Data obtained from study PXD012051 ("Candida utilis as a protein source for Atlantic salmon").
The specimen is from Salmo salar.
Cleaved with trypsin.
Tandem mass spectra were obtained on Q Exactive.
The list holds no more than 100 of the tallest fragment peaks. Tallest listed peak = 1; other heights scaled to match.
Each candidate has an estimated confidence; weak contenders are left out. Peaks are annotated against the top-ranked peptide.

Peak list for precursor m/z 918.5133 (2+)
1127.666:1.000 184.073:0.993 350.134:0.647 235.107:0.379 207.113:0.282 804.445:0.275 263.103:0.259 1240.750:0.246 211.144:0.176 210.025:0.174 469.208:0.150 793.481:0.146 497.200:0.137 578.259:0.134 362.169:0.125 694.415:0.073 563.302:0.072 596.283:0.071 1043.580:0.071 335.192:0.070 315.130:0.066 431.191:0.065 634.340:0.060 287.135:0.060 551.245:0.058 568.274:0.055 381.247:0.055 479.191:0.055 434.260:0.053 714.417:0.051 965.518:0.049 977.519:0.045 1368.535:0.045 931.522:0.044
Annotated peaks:
  335.192 y3 +TSK
  434.260 y4 +V
  563.302 y5 +E
  634.340 y6 +A
  804.445 y8 +GL
  1127.666 y11 +PLL
  1240.750 y12 +L
  235.107 b2 +SF
  350.134 b3 +D
  497.200 b4 +F
  479.191 b4-H2O
  578.259 b5-H2O
  207.113 a2
  469.208 a4
  211.144 LP internal
  263.103 FD internal
  362.169 DFV internal
  381.247 PLLG internal
ID: SFDFVLPLLGLAEVTSK (0.99)
Cleavages seen: 10 of 16 | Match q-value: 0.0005 | Precursor neutral mass: 1835.012 Da